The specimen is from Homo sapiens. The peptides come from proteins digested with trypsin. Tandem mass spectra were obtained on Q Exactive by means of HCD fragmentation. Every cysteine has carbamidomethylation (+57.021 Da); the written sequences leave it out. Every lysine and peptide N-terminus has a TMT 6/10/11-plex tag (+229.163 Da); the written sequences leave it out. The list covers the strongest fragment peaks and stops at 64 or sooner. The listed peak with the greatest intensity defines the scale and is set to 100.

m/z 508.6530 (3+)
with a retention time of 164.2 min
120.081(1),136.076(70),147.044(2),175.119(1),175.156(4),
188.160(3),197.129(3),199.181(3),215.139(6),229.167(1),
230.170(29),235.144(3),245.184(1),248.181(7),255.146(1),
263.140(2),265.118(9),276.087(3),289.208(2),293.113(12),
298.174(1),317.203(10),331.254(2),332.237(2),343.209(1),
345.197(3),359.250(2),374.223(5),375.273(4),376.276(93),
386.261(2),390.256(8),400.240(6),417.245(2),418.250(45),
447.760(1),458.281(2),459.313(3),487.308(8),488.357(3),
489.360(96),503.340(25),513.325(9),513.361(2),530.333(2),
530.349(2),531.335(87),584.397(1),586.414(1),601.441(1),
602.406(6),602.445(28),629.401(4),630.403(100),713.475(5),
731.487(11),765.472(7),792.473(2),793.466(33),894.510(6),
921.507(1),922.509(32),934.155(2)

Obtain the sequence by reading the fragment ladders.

The neutral mass is 1522.937 Da for the 3+ precursor at m/z 508.6530.

y ladder from the C-terminus, baseline water + proton = 19.018:
y1 376.276: +357.258 = K(+229.16)
y2 489.360: +113.084 = L/I
y3 602.445: +113.085 = L/I
y4 731.487: +129.042 = E
Delta (MH+ - last y): 792.46 = residues left unassigned

Series: b; read from: N-terminus; start: a proton (1.007):
b1 317.203: +316.196 = S with the terminal +229.16
b2 418.250: +101.047 = T
b3 531.335: +113.085 = L/I
b4 630.403: +99.068 = V
b5 793.466: +163.063 = Y
b6 922.509: +129.043 = E
From the last b ion to the whole peptide (MH+, less water): 583.42 = residues left unassigned

The peptide assignment is STIVYEILK, for which the calculated mass is 1522.938 Da. The mass differences alone cannot distinguish L from I.

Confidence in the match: near certain, 99%
Ion assignments: b4 (630.403) | y2 (489.360) | y1 (376.276) | b3 (531.335) | imm(Y) (136.076) | b2 (418.250) | b5 (793.466) | b6 (922.509) | intact tag (230.170) | y3 (602.445) | a3 (503.340) | YE internal (293.113) | y4 (731.487) | b1 (317.203) | YE-CO internal (265.118) | b3-H2O (513.325) | a2 (390.256) | a5 (765.472) | a4 (602.406) | b2-H2O (400.240) | a6 (894.510) | TI internal (215.139) | y4-H2O (713.475) | TI-H2O internal (197.129) | VY-CO internal (235.144) | a1 (289.208) | VY internal (263.140) | y1-NH3 (359.250) | y2++ (245.184)